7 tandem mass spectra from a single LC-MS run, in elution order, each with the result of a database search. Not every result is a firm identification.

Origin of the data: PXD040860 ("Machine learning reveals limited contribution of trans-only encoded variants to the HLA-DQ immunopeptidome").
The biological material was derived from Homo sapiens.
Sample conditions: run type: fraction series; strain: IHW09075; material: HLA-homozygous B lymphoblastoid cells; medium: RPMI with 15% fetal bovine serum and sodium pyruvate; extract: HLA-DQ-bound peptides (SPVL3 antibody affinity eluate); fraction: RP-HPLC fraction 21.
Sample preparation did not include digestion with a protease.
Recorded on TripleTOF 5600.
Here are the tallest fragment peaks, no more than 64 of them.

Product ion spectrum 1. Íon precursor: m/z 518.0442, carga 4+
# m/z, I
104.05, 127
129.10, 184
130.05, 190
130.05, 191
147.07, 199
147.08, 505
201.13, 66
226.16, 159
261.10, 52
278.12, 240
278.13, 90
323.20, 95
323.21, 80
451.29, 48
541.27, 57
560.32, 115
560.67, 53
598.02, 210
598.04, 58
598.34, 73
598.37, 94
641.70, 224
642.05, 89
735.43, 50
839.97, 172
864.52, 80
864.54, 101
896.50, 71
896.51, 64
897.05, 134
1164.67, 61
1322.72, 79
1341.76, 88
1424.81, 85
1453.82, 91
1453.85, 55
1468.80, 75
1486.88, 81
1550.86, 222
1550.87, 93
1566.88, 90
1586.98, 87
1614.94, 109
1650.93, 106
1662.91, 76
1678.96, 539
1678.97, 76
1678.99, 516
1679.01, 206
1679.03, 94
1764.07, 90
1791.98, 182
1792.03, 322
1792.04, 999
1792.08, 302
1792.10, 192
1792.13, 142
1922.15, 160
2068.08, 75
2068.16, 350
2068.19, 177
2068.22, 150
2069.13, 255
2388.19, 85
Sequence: KPPKPVSKM(ox)RMATPLLMQ
Conf.: 0.45
Competing matches: KPPKPVSKMRM(ox)ATPLLMQ - 0.45
Fragment annotation for the first candidate: 147.08 y1, 278.12 y2, 226.16 b2, 323.20 b3, 451.29 b4, 1468.80 b13, 1678.96 b15, 839.97 b15^2, 560.32 b15^3, 1792.03 b16, 896.51 b16^2, 598.02 b16^3, 641.70 b17^3, 130.05 y1-17, 261.10 y2-17, 1614.94 b15-64, 1650.93 a15, 2069.13 precursor, 104.05 imm(M), 560.67 b15^3 iso1, 598.34 b16^3 iso1

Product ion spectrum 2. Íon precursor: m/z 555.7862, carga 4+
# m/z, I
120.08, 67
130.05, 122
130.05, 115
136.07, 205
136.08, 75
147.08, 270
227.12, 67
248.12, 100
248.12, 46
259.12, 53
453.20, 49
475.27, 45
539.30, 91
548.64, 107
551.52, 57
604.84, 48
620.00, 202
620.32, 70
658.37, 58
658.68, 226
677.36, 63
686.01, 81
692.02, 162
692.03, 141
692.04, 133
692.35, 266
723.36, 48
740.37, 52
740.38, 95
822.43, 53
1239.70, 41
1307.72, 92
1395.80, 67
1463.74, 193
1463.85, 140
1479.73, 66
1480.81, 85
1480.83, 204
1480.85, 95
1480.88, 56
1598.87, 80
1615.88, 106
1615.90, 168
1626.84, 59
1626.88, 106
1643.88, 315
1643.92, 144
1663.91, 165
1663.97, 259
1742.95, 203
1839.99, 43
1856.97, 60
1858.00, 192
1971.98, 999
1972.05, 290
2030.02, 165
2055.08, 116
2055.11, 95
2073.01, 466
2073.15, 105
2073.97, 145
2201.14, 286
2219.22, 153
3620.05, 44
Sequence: SRPGRGEPRFIAVGYVDDTQ
Conf.: 0.90
Competing matches: none close
Fragment annotation: 147.08 y1, 248.12 y2, 692.35 y12^2, 740.38 b7, 475.27 b13^3, 1480.81 b14, 1643.88 b15, 822.43 b15^2, 548.64 b15^3, 1742.95 b16, 1858.00 b17, 620.00 b17^3, 692.02 b19^3, 130.05 y1-17, 227.12 b2-17, 723.36 b7-17, 1307.72 b12-17, 1463.74 b14-17, 1626.84 b15-17, 1839.99 b17-18, 1615.88 a15, 551.52 precursor-17^4, 120.08 imm(F), 136.07 imm(Y)

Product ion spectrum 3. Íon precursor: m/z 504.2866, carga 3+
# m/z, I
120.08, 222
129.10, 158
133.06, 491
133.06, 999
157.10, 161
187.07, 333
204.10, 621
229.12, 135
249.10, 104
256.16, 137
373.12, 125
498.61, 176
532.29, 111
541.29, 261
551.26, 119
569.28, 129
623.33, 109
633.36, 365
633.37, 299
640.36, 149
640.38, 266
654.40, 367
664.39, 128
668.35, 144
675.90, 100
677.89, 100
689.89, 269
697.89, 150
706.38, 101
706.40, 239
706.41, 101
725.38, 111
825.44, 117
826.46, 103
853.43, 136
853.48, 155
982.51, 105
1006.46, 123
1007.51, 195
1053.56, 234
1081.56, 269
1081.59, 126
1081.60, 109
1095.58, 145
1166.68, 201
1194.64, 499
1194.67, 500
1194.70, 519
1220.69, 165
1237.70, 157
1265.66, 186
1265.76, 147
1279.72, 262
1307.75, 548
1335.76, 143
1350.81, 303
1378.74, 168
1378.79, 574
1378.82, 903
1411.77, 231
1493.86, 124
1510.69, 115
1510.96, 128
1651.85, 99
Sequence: VGVFQHGKVEIIAN
Conf.: 0.99
Competing matches: none close
Fragment annotation: 133.06 y1, 204.10 y2, 677.89 y12^2, 1411.77 y13, 706.40 y13^2, 157.10 b2, 256.16 b3, 668.35 b6, 725.38 b7, 853.48 b8, 1081.59 b10, 541.29 b10^2, 1194.67 b11, 1307.75 b12, 654.40 b12^2, 1378.79 b13, 689.89 b13^2, 187.07 y2-17, 640.36 y6-18, 826.46 y8-17, 1237.70 y11-18, 697.89 y13-17^2, 532.29 b10-18^2, 129.10 a2, 1166.68 a11, 1350.81 a13, 498.61 precursor-17^3, 229.12 int VE, 120.08 imm(F)

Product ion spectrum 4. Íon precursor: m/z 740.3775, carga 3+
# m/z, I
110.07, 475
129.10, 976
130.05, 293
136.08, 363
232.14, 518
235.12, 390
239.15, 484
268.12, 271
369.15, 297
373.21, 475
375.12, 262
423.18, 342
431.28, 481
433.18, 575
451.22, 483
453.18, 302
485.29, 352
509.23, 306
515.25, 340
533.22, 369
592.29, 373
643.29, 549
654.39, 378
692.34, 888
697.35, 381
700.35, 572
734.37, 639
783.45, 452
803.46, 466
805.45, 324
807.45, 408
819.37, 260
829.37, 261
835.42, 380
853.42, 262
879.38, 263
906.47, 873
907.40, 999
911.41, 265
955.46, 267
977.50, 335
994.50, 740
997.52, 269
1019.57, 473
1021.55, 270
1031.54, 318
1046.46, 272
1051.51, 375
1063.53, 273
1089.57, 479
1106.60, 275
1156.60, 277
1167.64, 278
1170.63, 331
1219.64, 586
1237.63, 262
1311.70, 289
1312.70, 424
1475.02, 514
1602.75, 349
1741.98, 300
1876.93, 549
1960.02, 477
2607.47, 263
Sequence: (ac)-SRGSSAGFDRHITIFSPEGR
Conf.: 0.90
Competing matches: none close
Fragment annotation: 232.14 y2, 692.34 y6, 805.45 y7, 906.47 y8, 1019.57 y9, 1156.60 y10, 1312.70 y11, 1876.93 y17, 130.05 b1, 907.40 b9, 1063.53 b10, 994.50 b18^2, 807.45 y14-18^2, 1046.46 b10-17, 592.29 b11-17^2, 734.37 precursor-18^3, 110.07 imm(H)

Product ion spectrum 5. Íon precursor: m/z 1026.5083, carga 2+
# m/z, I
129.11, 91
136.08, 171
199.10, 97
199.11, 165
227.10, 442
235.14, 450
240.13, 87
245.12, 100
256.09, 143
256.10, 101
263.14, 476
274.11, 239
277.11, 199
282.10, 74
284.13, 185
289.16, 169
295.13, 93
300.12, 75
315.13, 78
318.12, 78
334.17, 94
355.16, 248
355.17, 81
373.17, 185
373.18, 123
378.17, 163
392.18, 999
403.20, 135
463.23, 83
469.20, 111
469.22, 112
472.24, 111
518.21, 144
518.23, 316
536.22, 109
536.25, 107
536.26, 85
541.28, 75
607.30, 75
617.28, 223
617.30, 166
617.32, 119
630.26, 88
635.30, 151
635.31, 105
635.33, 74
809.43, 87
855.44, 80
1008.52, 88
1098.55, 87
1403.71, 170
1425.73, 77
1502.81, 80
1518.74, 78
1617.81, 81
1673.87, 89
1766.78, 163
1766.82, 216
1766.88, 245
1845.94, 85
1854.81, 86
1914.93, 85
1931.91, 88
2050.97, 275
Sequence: DPSKIKWGDAGAEYVVEST
Conf.: 0.90
Competing matches: none close
Fragment annotation: 300.12 b3, 541.28 b5, 1098.55 b10, 1518.74 b14, 1617.81 b15, 809.43 b15^2, 1845.94 b17, 318.12 y3-18, 282.10 b3-18, 1914.93 b18-18, 136.08 imm(Y)

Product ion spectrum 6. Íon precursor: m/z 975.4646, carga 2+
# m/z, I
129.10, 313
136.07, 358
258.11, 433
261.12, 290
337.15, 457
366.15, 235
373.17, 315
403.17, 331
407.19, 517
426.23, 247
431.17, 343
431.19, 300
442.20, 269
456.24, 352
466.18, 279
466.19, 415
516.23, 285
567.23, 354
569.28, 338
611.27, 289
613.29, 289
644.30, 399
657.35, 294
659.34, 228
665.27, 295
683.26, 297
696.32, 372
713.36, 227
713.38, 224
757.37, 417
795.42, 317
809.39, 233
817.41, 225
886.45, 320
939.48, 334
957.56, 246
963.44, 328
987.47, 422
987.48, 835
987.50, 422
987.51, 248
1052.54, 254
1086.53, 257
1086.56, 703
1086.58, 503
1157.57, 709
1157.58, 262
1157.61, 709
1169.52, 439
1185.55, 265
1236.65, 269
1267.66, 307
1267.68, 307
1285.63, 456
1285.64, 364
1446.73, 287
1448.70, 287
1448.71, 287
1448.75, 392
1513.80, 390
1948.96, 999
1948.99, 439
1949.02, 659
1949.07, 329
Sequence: SDLGEYQAVTELGRPDAE
Conf.: 0.99
Competing matches: none close
Fragment annotation: 431.17 y4, 644.30 y6, 757.37 y7, 886.45 y8, 987.48 y9, 1086.53 y10, 1157.58 y11, 1285.64 y12, 1448.70 y13, 373.17 b4, 665.27 b6, 963.44 b9, 569.28 y5-18, 1267.66 y12-18, 809.39 y15-17^2, 136.07 imm(Y)

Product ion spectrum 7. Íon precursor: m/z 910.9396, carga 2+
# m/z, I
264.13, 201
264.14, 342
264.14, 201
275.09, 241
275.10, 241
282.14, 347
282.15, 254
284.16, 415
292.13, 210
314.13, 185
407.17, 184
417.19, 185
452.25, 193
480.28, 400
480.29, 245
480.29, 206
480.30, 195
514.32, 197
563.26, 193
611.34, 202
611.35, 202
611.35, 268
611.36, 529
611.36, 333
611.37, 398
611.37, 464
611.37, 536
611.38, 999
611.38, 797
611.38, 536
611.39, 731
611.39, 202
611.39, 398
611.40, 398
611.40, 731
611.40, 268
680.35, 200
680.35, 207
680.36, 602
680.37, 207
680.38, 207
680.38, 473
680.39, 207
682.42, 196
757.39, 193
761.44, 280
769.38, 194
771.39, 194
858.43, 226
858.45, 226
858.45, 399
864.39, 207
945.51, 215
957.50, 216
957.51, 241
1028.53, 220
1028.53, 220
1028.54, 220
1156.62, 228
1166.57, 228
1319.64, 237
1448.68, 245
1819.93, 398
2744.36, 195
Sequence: SDLGEYQAVTELGRPDA
Conf.: 0.90
Competing matches: none close
Fragment annotation: 757.39 y7, 858.43 y8, 957.50 y9, 1028.54 y10, 1156.62 y11, 1319.64 y12, 1448.68 y13, 864.39 b8, 611.34 y6-17